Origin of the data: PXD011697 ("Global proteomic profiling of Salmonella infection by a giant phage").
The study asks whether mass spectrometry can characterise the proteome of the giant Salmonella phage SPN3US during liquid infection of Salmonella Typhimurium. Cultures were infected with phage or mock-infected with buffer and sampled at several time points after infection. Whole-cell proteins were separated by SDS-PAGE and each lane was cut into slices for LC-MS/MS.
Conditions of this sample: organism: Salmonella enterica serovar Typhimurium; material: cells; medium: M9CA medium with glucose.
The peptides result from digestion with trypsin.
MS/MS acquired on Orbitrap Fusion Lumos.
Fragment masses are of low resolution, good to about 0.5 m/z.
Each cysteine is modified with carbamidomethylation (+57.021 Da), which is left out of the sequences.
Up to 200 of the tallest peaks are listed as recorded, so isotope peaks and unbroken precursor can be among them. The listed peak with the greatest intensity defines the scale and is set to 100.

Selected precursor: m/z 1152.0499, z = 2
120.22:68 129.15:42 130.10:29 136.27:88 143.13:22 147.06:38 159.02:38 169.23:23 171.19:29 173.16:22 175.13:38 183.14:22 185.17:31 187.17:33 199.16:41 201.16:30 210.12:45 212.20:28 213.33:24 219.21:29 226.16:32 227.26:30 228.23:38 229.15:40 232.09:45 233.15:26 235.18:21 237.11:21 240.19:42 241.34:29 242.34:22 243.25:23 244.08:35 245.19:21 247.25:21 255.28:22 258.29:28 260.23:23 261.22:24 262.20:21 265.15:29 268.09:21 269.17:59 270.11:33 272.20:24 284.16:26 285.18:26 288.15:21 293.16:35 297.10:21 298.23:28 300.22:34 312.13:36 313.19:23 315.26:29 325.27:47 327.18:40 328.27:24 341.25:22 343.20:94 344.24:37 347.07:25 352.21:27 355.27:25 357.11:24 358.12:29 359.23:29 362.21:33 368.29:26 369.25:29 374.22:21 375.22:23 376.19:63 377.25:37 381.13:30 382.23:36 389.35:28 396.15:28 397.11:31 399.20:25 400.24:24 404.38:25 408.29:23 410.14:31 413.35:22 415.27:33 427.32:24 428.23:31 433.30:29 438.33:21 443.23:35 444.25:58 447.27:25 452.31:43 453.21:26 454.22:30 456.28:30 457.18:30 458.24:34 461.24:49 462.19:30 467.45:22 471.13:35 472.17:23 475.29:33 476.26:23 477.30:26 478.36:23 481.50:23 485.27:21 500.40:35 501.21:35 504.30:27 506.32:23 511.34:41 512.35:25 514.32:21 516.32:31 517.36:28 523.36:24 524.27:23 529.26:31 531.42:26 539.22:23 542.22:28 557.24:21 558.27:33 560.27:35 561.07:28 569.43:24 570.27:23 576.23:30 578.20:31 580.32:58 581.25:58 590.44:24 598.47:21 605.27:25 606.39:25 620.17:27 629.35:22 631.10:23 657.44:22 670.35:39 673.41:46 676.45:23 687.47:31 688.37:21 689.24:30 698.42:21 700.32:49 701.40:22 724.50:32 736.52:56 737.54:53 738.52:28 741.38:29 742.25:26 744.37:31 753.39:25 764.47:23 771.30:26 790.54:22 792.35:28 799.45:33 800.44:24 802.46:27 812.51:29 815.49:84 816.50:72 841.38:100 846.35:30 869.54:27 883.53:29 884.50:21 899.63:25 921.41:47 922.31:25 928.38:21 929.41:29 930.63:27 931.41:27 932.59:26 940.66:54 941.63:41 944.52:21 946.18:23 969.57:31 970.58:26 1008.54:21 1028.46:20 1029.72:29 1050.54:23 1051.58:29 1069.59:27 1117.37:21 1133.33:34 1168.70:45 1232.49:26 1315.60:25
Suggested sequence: IDM(ox)VVDLWFAQQPWNGPDR
Estimated confidence: high, 99%
Could also be: none in contention
Precursor error: +0.5 ppm; Backbone bonds with an ion: 13 of 18
Peaks accounted for: 120.22: immonium F | 159.02: immonium W | 175.13: y1 | 201.16: a2 | 229.15: b2 | 358.12: b3-H2O | 376.19: b3 | 444.25: y4 | 447.27: a4 | 457.18: b4-H2O | 475.29: b4 | 558.27: y5 | 689.24: b6 | 744.37: y6 | 802.46: b7 | 841.38: y7 | 969.57: y8 | 1168.70: y10 | 1315.60: y11